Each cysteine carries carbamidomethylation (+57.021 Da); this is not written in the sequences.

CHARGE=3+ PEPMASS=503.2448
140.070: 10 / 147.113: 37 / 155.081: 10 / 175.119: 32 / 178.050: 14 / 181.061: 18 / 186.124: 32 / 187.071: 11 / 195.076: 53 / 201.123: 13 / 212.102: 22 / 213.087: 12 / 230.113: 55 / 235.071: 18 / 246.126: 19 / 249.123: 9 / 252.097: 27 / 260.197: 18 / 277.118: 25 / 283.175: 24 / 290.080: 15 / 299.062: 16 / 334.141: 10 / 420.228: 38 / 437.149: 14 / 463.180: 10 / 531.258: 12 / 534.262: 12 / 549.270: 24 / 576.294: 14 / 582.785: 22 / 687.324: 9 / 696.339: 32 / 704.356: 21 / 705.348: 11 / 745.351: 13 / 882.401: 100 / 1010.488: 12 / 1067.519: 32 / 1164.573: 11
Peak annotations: 147.113: y1 +K, 260.197: y2 +L, 420.228: y3 +C, 549.270: y4 +E, 696.339: y5 +F, 882.401: y7 +GE, 1010.488: y8 +K, 1067.519: y9 +G, 534.262: y9++, 1164.573: y10 +P, 582.785: y10++, 230.113: b2 +TQ, 531.258: y4-H2O, 212.102: b2-H2O, 213.087: b2-NH3, 155.081: int. PG, 186.124: int. GK, 187.071: int. GE, 249.123: int. EF-CO, 277.118: int. EF, 283.175: int. PGK, 290.080: int. EC, 334.141: int. GEF, 437.149: int. FEC, 463.180: int. GEFE
Putative peptide: TQNPGKGEFECLK (prob. 99%)
Modifications: only the fixed ones | Matched intensity: 68% | Bond coverage: 10 of 12 | Protein match: NADH dehydrogenase [ubiquinone] 1 alpha subcomplex subunit 8 (MMYC01_201291, A0A175WGZ3) | Neutral mass: 1506.713 Da | Order taken from the database: T1-Q2, G7-E8

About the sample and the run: The analysed material came from Madurella mycetomatis. Experimental condition: strain: MM55; material: mycelia; treatment: iron limitation; time: 7 days; medium: iron-deplete yeast nitrogen base with glucose and glutamine, pH 6.5; extract: SDS lysate, FASP tryptic digest. The peptides come from proteins digested with trypsin. Instrument and fragmentation method: Q Exactive, HCD.